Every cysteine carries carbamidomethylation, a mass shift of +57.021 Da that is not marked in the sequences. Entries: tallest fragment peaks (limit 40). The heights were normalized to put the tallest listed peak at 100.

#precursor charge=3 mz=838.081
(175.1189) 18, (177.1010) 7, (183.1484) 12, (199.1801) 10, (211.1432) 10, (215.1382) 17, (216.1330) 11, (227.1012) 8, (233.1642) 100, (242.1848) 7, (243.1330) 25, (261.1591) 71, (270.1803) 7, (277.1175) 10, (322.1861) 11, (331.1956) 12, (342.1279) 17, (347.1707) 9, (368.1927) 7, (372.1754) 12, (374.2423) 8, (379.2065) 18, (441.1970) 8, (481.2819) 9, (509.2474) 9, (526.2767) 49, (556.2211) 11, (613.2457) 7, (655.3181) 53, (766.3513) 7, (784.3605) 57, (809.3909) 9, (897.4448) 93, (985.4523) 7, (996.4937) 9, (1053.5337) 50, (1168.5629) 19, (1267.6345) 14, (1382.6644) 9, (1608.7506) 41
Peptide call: FLIEEGSKPEDVDGVLEEFGFR
Probability: 99%
Other candidates: n/a
Chemical formula: C114H170N26O38
Intensity explained: 88%
Backbone bonds with an ion: 14 of 21
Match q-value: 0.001
Cleavage: one end was not made by the enzyme
Order not shown by the fragments: F1-L2, E4-K8, P9-E10, G14-V15
Peak assignments: 233.1642 = a2, 897.4448 = y7, 261.1591 = b2, 784.3605 = y6, 655.3181 = y5, 1053.5337 = y9, 526.2767 = y4, 1608.7506 = y14, 243.1330 = internal IE, 1168.5629 = y10, 175.1189 = y1, 379.2065 = y3, 342.1279 = internal PED, 215.1382 = internal IE-CO, 1267.6345 = y11, 372.1754 = internal IEE, 322.1861 = y2, 216.1330 = internal SK, 556.2211 = internal PEDVD, 277.1175 = internal EF, 509.2474 = y4-NH3, 1382.6644 = y12, 441.1970 = internal PEDV, 374.2423 = b3, 227.1012 = internal PE, 270.1803 = internal GVL, 766.3513 = y6-H2O, 613.2457 = internal PEDVDG

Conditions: Proteolysis: trypsin. The peptide ions were fragmented by HCD.